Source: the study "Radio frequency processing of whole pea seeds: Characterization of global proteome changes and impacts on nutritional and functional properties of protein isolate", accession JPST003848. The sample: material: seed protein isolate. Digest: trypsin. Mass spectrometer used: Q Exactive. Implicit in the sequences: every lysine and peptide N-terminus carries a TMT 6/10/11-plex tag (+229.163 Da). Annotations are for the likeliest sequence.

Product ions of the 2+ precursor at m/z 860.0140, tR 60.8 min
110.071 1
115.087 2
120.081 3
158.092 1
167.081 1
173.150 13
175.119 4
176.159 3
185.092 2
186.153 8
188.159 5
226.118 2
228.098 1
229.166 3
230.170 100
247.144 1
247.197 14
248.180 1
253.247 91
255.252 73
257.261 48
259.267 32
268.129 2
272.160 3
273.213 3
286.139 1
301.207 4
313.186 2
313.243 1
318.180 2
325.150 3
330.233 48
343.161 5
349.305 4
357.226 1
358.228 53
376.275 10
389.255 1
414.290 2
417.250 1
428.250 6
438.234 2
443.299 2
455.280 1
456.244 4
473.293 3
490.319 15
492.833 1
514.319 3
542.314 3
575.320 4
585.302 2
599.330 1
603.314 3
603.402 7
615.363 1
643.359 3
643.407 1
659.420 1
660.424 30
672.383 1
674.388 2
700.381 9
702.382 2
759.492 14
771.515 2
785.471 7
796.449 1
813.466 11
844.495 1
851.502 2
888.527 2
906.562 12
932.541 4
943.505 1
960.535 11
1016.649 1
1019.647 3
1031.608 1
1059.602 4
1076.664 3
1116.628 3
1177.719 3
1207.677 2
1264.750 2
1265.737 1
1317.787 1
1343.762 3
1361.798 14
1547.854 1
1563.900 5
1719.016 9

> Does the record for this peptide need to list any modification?
No reportable modification.

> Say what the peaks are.
* 376.275 = y1 +K
* 490.319 = y2 +N
* 603.402 = y3 +L
* 660.424 = y4 +G
* 759.492 = y5 +V
* 906.562 = y6 +F
* 1019.647 = y7 +L
* 1076.664 = y8 +G
* 1177.719 = y9 +T
* 1264.750 = y10 +S
* 1361.798 = y11 +P
* 358.228 = b1 +Q
* 455.280 = b2 +P
* 542.314 = b3 +S
* 643.359 = b4 +T
* 700.381 = b5 +G
* 813.466 = b6 +L
* 960.535 = b7 +F
* 1059.602 = b8 +V
* 1116.628 = b9 +G
* 1343.762 = b11 +LN
* 473.293 = y2-NH3
* 943.505 = b7-NH3
* 330.233 = a1
* 514.319 = a3
* 615.363 = a4
* 672.383 = a5
* 785.471 = a6
* 932.541 = a7
* 1031.608 = a8
* 851.502 = prec-NH3++
* 1719.016 = prec
* 268.129 = int(PST-H2O)
* 272.160 = int(TGL)
* 286.139 = int(PST)
* 318.180 = int(GLF)
* 343.161 = int(PSTG)
* 417.250 = int(GLFV)
* 456.244 = int(PSTGL)
* 603.314 = int(PSTGLF)
* 120.081 = immonium F
* 230.170 = whole tag

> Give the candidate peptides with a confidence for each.
QPSTGLFVGLNK, almost certain

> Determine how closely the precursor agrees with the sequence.
By calculation the m/z is 860.0139, which means an error of +0.1 ppm.

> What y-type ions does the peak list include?
y1, y2, y3, y4, y5, y6, y7, y8, y9, y10 and y11.